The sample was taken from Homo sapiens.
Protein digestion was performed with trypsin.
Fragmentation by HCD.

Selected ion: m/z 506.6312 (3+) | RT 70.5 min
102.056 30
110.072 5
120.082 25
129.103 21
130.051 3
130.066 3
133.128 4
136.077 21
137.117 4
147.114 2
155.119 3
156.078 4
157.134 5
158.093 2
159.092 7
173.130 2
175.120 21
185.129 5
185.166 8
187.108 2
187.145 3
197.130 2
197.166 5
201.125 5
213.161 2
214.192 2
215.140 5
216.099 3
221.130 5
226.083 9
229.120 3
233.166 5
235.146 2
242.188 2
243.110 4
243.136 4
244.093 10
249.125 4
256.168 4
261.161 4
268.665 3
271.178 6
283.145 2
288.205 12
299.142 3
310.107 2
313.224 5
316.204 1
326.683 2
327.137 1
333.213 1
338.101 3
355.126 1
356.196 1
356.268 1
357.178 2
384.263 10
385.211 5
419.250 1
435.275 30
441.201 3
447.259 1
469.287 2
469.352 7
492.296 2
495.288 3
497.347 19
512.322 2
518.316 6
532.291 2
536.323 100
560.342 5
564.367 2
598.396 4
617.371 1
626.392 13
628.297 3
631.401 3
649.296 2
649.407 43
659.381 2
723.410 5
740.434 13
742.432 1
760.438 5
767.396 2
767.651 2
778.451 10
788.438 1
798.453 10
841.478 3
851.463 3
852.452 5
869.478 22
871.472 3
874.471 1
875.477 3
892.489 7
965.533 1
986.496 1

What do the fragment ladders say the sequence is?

For the precursor at m/z 506.6312 in charge state 3+, the neutral mass is 1516.872 Da.

Stepping through the y ions from the C-terminus, beginning from water plus a proton (19.018):
y1 175.120: +156.102 = R
y2 288.205: +113.085 = L/I
y3 435.275: +147.070 = F
y4 536.323: +101.048 = T
y5 649.407: +113.084 = L/I
y6 778.451: +129.044 = E
y7 892.489: +114.038 = N
Remainder from the last y ion to MH+: 625.39 = a gap of unknown composition

b ions, from the N-terminus, starting at a proton (1.007):
b2 242.188: +241.181 = tentatively K + L/I, order unknown
b3 313.224: +71.036 = A
b4 384.263: +71.039 = A
b5 497.347: +113.084 = L/I
b6 626.392: +129.045 = E
b7 740.434: +114.042 = N
b8 869.478: +129.044 = E

That gives [gap 241.181]AALENELTFLR; these steps do not settle the rest. L stands for leucine or isoleucine, which have the same mass.

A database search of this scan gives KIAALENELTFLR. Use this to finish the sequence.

The gap of 241.181 is KI, calculated 241.179.
Whole peptide: calculated 1516.861 Da, measured 1516.872.

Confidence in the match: 99%
Peak labels: imm(E) 102.056; imm(F) 120.082; internal-IA-CO 157.134; y1-NH3 158.093; y1 175.120; internal-IA 185.129; internal-LT-CO 187.145; internal-LT-H2O 197.130; a2 214.192; internal-LT 215.140; internal-EN-CO 216.099; internal-TF-CO 221.130; internal-EN-H2O 226.083; internal-FL-CO 233.166; b2 242.188; internal-LE 243.136; internal-EN 244.093; internal-TF 249.125; internal-IAA 256.168; internal-FL 261.161; y4++ 268.665; y2-NH3 271.178; y2 288.205; b3 313.224; y5-H2O++ 316.204; a4 356.268; internal-LEN 357.178; b4 384.263; internal-AALE 385.211; y3 435.275; a5 469.352; b5 497.347; y4-H2O 518.316; y4 536.323; a6 598.396; b6 626.392; y5-H2O 631.401; y5 649.407; b7-NH3 723.410; b7 740.434; y6-H2O 760.438; y6 778.451; a8 841.478; b8-H2O 851.463; b8-NH3 852.452; b8 869.478; y7 892.489; b9-NH3 965.533